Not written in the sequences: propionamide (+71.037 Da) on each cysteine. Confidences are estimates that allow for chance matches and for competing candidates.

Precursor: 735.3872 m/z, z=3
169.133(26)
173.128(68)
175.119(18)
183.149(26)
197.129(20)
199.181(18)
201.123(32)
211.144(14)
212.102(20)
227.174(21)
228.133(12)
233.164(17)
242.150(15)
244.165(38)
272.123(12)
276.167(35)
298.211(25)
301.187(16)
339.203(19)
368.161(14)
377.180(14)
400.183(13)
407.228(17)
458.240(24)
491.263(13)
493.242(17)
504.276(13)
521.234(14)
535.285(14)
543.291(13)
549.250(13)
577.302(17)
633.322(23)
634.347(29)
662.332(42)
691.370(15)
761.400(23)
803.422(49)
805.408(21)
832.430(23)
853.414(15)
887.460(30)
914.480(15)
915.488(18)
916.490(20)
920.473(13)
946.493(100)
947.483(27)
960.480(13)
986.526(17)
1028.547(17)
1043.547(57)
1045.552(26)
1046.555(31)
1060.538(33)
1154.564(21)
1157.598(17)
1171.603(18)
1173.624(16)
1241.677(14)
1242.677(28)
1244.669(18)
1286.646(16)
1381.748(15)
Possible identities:
* SIAGFFAEPIQGVN(-17.03)GVVQYPK (70%)
Observed mass: 2203.140 Da
What each peak is: a(2) 173.128, b(2) 201.123, internal IAG 242.150, y(2) 244.165, internal PIQ 339.203, y(3) 407.228, b(5)-H2O 458.240, y(4) 535.285, y(5) 634.347, y(13)²⁺ 691.370, y(8) 887.460, y(9) 986.526, y(10) 1043.547, y(11)-NH3 1154.564, y(11) 1171.603, y(13) 1381.748

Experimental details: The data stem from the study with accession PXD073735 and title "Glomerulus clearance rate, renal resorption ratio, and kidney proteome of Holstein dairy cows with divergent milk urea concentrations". The sample analysed here came from Bos taurus. Sample details: strain: German Holstein; material: kidney cortex and medulla; medium: total mixed ration, 15% crude protein. The peptides come from proteins digested with trypsin. Instrument = Q Exactive HF.